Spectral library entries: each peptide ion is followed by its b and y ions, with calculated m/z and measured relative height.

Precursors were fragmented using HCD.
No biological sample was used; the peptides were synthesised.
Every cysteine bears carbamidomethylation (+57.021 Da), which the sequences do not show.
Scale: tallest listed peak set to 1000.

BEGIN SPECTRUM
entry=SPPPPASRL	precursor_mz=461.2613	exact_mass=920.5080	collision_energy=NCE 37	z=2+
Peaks
MZ=737.430|INT=1000 [y7]
MZ=640.378|INT=570 [y6]
MZ=543.325|INT=400 [y5]
MZ=446.272|INT=40 [y4]
MZ=375.235|INT=20 [y3]
MZ=369.219|INT=80 [y7 2+]
MZ=320.692|INT=240 [y6 2+]
MZ=288.203|INT=10 [y2]
MZ=282.145|INT=50 [b3]
MZ=272.166|INT=100 [y5 2+]
MZ=185.092|INT=300 [b2]
MZ=132.102|INT=20 [y1]
END SPECTRUM

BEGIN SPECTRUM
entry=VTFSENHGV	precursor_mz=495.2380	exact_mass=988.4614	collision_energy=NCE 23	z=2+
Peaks
MZ=890.400|INT=270 [y8]
MZ=872.390|INT=30 [b8]
MZ=789.353|INT=1000 [y7]
MZ=642.284|INT=370 [y6]
MZ=555.252|INT=80 [y5]
MZ=445.704|INT=110 [y8 2+]
MZ=436.698|INT=40 [b8 2+]
MZ=435.224|INT=10 [b4]
MZ=426.210|INT=40 [y4]
MZ=395.180|INT=230 [y7 2+]
MZ=312.167|INT=20 [y3]
MZ=201.123|INT=460 [b2]
END SPECTRUM

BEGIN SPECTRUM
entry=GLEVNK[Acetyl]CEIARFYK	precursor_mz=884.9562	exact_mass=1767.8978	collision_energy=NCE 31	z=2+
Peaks
MZ=1622.800|INT=70 [b13]
MZ=1598.800|INT=80 [y12]
MZ=1469.757|INT=330 [y11]
MZ=1459.736|INT=80 [b12]
MZ=1370.688|INT=970 [y10]
MZ=1312.668|INT=140 [b11]
MZ=1256.646|INT=510 [y9]
MZ=1086.540|INT=1000 [y8]
MZ=926.509|INT=360 [y7]
MZ=856.445|INT=110 [y13 2+]
MZ=799.903|INT=260 [y12 2+]
MZ=797.467|INT=280 [y6]
MZ=735.382|INT=540 [y11 2+]
MZ=685.848|INT=390 [y10 2+]
MZ=684.383|INT=430 [y5]
MZ=683.372|INT=120 [b6]
MZ=656.838|INT=40 [b11 2+]
MZ=628.826|INT=220 [y9 2+]
MZ=613.346|INT=230 [y4]
MZ=513.267|INT=80 [b5]
MZ=457.245|INT=140 [y3]
MZ=399.224|INT=130 [b4]
MZ=310.176|INT=180 [y2]
MZ=300.155|INT=820 [b3]
MZ=171.113|INT=740 [b2]
MZ=147.113|INT=180 [y1]
END SPECTRUM

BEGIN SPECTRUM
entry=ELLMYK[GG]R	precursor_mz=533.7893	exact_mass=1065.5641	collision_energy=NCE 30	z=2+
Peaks
MZ=937.529|INT=10 [y6]
MZ=824.445|INT=770 [y5]
MZ=711.361|INT=1000 [y4]
MZ=580.320|INT=840 [y3]
MZ=487.258|INT=20 [b4]
MZ=417.257|INT=200 [y2]
MZ=412.726|INT=110 [y5 2+]
MZ=356.218|INT=100 [b3]
MZ=356.184|INT=40 [y4 2+]
MZ=243.134|INT=380 [b2]
MZ=175.119|INT=120 [y1]
END SPECTRUM

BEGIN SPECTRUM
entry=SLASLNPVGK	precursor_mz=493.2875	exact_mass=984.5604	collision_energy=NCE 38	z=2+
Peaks
MZ=785.452|INT=370 [y8]
MZ=714.414|INT=220 [y7]
MZ=627.382|INT=80 [y6]
MZ=514.298|INT=190 [y5]
MZ=400.255|INT=1000 [y4]
MZ=303.203|INT=90 [y3]
MZ=272.160|INT=140 [b3]
MZ=204.134|INT=360 [y2]
MZ=201.123|INT=640 [b2]
MZ=147.113|INT=270 [y1]
END SPECTRUM

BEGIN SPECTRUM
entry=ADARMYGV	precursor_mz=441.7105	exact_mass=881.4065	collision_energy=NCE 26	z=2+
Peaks
MZ=811.377|INT=590 [y7]
MZ=765.335|INT=980 [b7]
MZ=708.313|INT=830 [b6]
MZ=696.350|INT=1000 [y6]
MZ=625.313|INT=160 [y5]
MZ=545.250|INT=300 [b5]
MZ=414.210|INT=130 [b4]
MZ=406.192|INT=20 [y7 2+]
MZ=383.171|INT=50 [b7 2+]
MZ=354.660|INT=20 [b6 2+]
MZ=338.171|INT=90 [y3]
MZ=273.129|INT=10 [b5 2+]
MZ=258.108|INT=20 [b3]
MZ=187.071|INT=300 [b2]
MZ=175.108|INT=700 [y2]
MZ=118.086|INT=420 [y1]
END SPECTRUM

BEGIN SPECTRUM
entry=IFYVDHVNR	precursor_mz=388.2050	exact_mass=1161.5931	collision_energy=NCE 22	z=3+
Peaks
MZ=739.385|INT=110 [y6]
MZ=640.316|INT=210 [y5]
MZ=525.262|INT=840 [y8 2+]
MZ=451.728|INT=1000 [y7 2+]
MZ=388.230|INT=70 [y3]
MZ=370.196|INT=160 [y6 2+]
MZ=320.662|INT=100 [y5 2+]
MZ=289.162|INT=40 [y2]
MZ=263.148|INT=60 [y4 2+]
MZ=261.160|INT=90 [b2]
MZ=175.119|INT=10 [y1]
END SPECTRUM

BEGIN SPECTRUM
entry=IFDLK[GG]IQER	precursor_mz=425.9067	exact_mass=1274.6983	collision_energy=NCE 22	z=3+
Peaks
MZ=900.526|INT=20 [y6]
MZ=787.442|INT=90 [y5]
MZ=731.409|INT=90 [b5]
MZ=581.814|INT=1000 [y8 2+]
MZ=545.304|INT=490 [y4]
MZ=508.280|INT=630 [y7 2+]
MZ=489.271|INT=40 [b4]
MZ=486.779|INT=10 [b7 2+]
MZ=450.767|INT=280 [y6 2+]
MZ=432.220|INT=540 [y3]
MZ=422.750|INT=30 [b6 2+]
MZ=394.225|INT=240 [y5 2+]
MZ=376.187|INT=160 [b3]
MZ=366.208|INT=100 [b5 2+]
MZ=304.162|INT=180 [y2]
MZ=273.156|INT=50 [y4 2+]
MZ=261.160|INT=240 [b2]
MZ=216.614|INT=20 [y3 2+]
MZ=175.119|INT=70 [y1]
END SPECTRUM

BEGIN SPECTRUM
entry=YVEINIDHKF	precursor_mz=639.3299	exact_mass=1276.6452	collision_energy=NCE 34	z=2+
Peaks
MZ=1114.589|INT=100 [y9]
MZ=1015.521|INT=700 [y8]
MZ=886.478|INT=310 [y7]
MZ=773.394|INT=430 [y6]
MZ=659.351|INT=170 [y5]
MZ=557.798|INT=80 [y9 2+]
MZ=546.267|INT=290 [y4]
MZ=508.264|INT=70 [y8 2+]
MZ=443.743|INT=40 [y7 2+]
MZ=431.240|INT=690 [y3]
MZ=392.182|INT=430 [b3]
MZ=387.201|INT=30 [y6 2+]
MZ=294.181|INT=290 [y2]
MZ=263.139|INT=1000 [b2]
MZ=166.086|INT=30 [y1]
END SPECTRUM

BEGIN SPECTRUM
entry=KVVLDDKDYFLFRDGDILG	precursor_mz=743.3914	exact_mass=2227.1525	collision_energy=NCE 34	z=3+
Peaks
MZ=1315.668|INT=15 [y11]
MZ=1152.605|INT=77 [y10]
MZ=1076.562|INT=31 [b9]
MZ=1050.536|INT=15 [y18 2+]
MZ=1020.525|INT=262 [b17 2+]
MZ=1005.536|INT=139 [y9]
MZ=1001.002|INT=31 [y17 2+]
MZ=963.983|INT=1000 [b16 2+]
MZ=951.468|INT=15 [y16 2+]
MZ=913.499|INT=62 [b8]
MZ=906.470|INT=15 [b15 2+]
MZ=892.452|INT=169 [y8]
MZ=877.959|INT=31 [b14 2+]
MZ=820.446|INT=31 [b13 2+]
MZ=798.472|INT=46 [b7]
MZ=745.384|INT=46 [y7]
MZ=670.377|INT=123 [b6]
MZ=612.319|INT=31 [b10 2+]
MZ=555.350|INT=139 [b5]
MZ=538.785|INT=31 [b9 2+]
MZ=457.253|INT=62 [b8 2+]
MZ=440.323|INT=123 [b4]
MZ=327.239|INT=231 [b3]
MZ=228.171|INT=185 [b2]
MZ=189.123|INT=677 [y2]
END SPECTRUM

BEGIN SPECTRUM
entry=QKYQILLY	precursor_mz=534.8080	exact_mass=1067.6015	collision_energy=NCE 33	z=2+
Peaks
MZ=887.535|INT=40 [b7]
MZ=774.451|INT=270 [b6]
MZ=661.367|INT=390 [b5]
MZ=548.283|INT=90 [b4]
MZ=420.224|INT=70 [b3]
MZ=387.729|INT=40 [b6 2+]
MZ=331.187|INT=90 [b5 2+]
MZ=295.165|INT=500 [y2]
MZ=274.645|INT=20 [b4 2+]
MZ=257.161|INT=30 [b2]
MZ=182.081|INT=1000 [y1]
END SPECTRUM

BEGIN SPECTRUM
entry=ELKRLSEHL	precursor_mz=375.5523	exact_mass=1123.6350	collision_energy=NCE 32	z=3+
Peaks
MZ=882.516|INT=20 [y7]
MZ=856.489|INT=90 [b7]
MZ=754.421|INT=20 [y6]
MZ=727.446|INT=170 [b6]
MZ=640.414|INT=20 [b5]
MZ=598.320|INT=150 [y5]
MZ=527.330|INT=30 [b4]
MZ=498.303|INT=150 [y8 2+]
MZ=497.277|INT=240 [b8 2+]
MZ=485.235|INT=310 [y4]
MZ=441.761|INT=880 [y7 2+]
MZ=428.748|INT=100 [b7 2+]
MZ=398.203|INT=70 [y3]
MZ=377.714|INT=490 [y6 2+]
MZ=364.227|INT=60 [b6 2+]
MZ=269.161|INT=730 [y2]
MZ=243.134|INT=20 [b2]
MZ=132.102|INT=1000 [y1]
END SPECTRUM